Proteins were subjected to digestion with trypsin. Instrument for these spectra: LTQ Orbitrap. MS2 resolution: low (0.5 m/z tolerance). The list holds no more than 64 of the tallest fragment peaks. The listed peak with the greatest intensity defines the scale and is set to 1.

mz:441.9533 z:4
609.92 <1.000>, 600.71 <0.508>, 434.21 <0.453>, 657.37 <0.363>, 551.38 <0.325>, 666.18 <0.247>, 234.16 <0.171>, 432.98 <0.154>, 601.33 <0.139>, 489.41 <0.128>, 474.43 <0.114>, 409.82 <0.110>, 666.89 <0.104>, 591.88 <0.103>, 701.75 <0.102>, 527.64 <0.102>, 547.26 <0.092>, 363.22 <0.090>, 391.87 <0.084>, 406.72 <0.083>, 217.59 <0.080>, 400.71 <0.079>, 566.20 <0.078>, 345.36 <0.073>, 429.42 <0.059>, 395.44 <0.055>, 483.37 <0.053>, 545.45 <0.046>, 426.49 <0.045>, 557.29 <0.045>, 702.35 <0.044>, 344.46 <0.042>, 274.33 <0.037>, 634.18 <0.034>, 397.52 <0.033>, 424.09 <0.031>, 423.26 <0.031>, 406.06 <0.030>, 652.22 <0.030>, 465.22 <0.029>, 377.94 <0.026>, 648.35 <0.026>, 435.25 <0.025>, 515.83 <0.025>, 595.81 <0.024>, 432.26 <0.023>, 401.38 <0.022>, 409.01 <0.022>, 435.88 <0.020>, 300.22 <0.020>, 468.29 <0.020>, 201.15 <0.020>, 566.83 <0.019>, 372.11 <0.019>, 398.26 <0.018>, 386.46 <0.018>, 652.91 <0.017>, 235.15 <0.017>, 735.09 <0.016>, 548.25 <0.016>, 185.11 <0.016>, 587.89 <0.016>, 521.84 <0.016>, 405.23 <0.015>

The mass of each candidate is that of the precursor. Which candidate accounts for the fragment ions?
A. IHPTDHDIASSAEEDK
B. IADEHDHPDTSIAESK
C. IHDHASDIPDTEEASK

The peptide is IADEHDHPDTSIAESK (B). Tally of matched b and y ions: 10 for A, 27 for B and 8 for C.

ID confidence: 99%
Ions assigned: 234.16 (y2 +SK) | 363.22 (y3 +E) | 434.21 (y4 +A) | 217.59 (y4²⁺) | 547.26 (y5 +I) | 474.43 (y9²⁺) | 489.41 (y13³⁺) | 527.64 (y14³⁺ +D) | 551.38 (y15³⁺ +A) | 300.22 (b3 +IAD) | 409.82 (b7²⁺) | 515.83 (b9²⁺ +PD) | 609.92 (b11²⁺ +TS) | 666.18 (b12²⁺ +I) | 701.75 (b13²⁺ +A) | 657.37 (b12-H2O²⁺) | 600.71 (y11²⁺ or b11-H2O²⁺) | 435.25 (y4 13C)